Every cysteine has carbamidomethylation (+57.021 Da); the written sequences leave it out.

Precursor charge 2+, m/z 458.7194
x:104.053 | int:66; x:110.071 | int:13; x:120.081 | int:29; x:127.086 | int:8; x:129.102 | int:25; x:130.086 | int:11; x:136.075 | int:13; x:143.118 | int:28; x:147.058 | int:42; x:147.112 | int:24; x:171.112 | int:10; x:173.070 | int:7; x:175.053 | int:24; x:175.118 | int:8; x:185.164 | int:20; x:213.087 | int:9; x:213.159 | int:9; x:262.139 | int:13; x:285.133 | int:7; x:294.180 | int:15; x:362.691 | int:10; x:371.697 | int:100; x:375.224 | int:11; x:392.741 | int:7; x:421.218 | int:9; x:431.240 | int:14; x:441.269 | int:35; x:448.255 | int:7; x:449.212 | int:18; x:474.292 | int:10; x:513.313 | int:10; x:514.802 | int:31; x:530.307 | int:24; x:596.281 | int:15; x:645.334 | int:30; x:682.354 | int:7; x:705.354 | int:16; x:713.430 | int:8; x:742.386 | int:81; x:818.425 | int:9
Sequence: (+43.01)-MPDVHFK [0.99]
Mods: carbamylation on the N-terminus
Elemental formula: C41H61N11O11S
Calculated monoisotopic mass: 915.4273 Da
Precursor mass error: -3.3 ppm
Intensity explained: 67%
Backbone bonds with an ion: 6 of 6
From protein: Neuroblast differentiation-associated protein AHNAK (AHNAK, Q09666)
Protein positions: 4509-4515
Organism: Homo sapiens
Precursor neutral mass: 915.424 Da
Stretches of unproven order: none
Peak labels: 104.053 -> M immonium, 110.071 -> H immonium, 120.081 -> F immonium, 129.102 -> y1-18, 130.086 -> y1-17, 147.058 -> a1, 147.112 -> y1, 175.053 -> b1, 213.087 -> int(PD), 285.133 -> int(HF), 294.180 -> y2, 362.691 -> y6-18^2, 371.697 -> y6^2, 431.240 -> y3, 449.212 -> int(PDVH), 530.307 -> y4, 596.281 -> int(PDVHF), 645.334 -> y5, 742.386 -> y6

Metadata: The sample was sourced from Homo sapiens. Sample details: material: cell line; strain: 59M. Proteolysis: trypsin. The spectra were recorded with HCD fragmentation.